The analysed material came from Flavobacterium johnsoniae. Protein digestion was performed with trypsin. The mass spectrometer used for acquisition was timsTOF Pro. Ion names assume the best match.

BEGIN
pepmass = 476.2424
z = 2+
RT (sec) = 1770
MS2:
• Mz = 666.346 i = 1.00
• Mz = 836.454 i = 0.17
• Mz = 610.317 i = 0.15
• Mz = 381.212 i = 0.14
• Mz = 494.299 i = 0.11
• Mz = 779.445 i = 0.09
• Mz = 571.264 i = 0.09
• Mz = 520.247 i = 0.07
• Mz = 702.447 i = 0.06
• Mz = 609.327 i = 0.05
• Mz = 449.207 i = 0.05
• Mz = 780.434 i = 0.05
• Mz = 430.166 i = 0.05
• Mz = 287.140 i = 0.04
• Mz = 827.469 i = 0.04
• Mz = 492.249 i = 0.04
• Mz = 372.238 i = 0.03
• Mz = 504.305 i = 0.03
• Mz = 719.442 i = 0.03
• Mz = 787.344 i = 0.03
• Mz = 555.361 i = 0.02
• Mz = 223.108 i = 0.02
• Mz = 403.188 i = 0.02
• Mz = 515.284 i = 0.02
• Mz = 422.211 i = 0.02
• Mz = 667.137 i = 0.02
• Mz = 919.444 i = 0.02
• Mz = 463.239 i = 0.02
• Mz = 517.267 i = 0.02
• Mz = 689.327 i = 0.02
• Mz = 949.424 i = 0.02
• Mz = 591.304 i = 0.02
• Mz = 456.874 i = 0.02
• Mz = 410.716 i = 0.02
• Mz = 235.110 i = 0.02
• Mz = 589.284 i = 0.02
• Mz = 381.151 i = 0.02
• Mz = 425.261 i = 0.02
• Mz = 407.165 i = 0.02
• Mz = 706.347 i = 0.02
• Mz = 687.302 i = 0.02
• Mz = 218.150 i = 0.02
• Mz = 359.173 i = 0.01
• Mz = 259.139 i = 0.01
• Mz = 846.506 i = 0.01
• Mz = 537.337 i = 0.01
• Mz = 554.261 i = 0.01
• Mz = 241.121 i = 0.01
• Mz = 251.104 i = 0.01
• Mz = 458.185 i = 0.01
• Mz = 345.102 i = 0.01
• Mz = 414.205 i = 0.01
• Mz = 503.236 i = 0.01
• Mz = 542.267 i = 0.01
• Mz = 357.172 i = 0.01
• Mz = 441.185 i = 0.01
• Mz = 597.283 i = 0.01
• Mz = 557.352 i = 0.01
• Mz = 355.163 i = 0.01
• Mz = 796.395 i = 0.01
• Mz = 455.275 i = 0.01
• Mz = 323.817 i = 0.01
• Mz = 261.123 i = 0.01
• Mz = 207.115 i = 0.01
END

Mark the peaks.
218.150 y2, 381.212 y3, 494.299 y4, 609.327 y5, 666.346 y6, 779.445 y7, 836.454 y8, 458.185 b5, 571.264 b6, 591.304 y5-H2O, 207.115 int. YA-CO, 235.110 int. YA

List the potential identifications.
N[Deamidated]GLGDIYAK (confidence 99%)

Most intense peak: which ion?
The signal at m/z 666.346 is annotated y6: the last 6 residues (GDIYAK), charge 1+.